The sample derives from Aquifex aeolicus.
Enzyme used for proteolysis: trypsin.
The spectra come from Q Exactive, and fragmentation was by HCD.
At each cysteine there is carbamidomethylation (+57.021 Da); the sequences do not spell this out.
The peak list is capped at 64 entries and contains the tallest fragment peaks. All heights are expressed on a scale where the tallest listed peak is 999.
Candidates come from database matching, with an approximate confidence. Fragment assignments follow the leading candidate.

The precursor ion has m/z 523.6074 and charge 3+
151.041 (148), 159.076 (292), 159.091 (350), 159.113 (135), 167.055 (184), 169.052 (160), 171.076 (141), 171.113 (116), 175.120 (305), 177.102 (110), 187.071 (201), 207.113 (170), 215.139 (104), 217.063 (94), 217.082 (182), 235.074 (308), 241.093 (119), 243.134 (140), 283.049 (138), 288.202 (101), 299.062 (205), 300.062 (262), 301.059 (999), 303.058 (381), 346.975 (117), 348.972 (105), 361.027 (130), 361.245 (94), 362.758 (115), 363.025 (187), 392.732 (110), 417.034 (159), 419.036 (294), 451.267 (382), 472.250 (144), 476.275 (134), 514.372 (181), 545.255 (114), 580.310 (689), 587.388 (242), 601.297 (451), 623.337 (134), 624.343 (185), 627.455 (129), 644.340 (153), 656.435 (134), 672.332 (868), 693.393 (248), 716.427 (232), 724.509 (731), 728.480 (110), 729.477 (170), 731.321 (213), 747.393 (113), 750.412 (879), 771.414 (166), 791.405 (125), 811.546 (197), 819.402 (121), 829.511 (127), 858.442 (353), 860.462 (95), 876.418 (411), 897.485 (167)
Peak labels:
175.12 y1
288.20 y2
451.27 y3
472.25 b4
580.31 y4
601.30 b5
644.34 a6
672.33 b6
693.39 y5
750.41 y6
791.41 a7
819.40 b7
876.42 b8
897.49 y7
Potential peptides:
- VRSEEAFGLEYLR	near certain, 99%
Modifications: none | Formula: C70H109N19O22 | Explained intensity: 34% | Bond coverage: 9 of 12 | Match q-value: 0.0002 | Protein: RNA ligase (aq_1106, O67191) | Location: 16-28 | Protein's organism: Aquifex aeolicus | Measured neutral mass: 1567.800 Da | Order not fixed by the main ion series: V1-E4